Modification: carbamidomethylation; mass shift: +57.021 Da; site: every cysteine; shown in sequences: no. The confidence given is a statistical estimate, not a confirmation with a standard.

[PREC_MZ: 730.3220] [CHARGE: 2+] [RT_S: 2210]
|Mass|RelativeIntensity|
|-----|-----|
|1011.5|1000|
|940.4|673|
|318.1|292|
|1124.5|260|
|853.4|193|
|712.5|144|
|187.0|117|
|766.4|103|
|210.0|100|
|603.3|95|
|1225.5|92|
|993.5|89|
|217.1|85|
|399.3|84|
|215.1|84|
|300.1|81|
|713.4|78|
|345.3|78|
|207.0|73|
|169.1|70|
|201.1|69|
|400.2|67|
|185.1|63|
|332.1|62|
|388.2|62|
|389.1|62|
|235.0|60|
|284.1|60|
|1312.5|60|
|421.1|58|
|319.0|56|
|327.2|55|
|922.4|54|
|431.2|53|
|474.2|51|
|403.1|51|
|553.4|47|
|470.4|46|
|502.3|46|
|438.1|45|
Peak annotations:
  185.1 y(1)+
  207.0 a(2)+
  217.1 b(2)-H2O+
  318.1 b(3)-H2O+
  327.2 y(2)-H2O+
  345.3 y(2)+
  431.2 b(4)-H2O+
  474.2 y(3)+
  502.3 b(5)-H2O+
  603.3 y(4)+
  766.4 y(5)+
  853.4 y(6)+
  922.4 y(7)-H2O+
  940.4 y(7)+
  993.5 y(8)-H2O+
  1011.5 y(8)+
  1124.5 y(9)+
  1225.5 y(10)+
  1312.5 y(11)+
First choice: FSTIASSYEECR[Label:13C(6)15N(4)]
Posterior probability: 99%
PTMs: a heavy SILAC label on R12
Precursor mass error: -2.1 ppm
Taxon: Homo sapiens
Observed mass: 1458.629 Da

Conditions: The biological source of the sample is Homo sapiens. The sample: strain: HEK293 Flp-In T-REx; material: whole cell lysate; medium: SILAC DMEM high glucose with 10% dialyzed FBS; time: 72 h after siRNA transfection; silac mix: TRABD siRNA versus non-targeting siRNA. Digestion: trypsin. Peptides were fragmented with HCD and the spectra were recorded on Orbitrap Ascend. Fragments were measured at unit resolution, so match them within 0.5 m/z.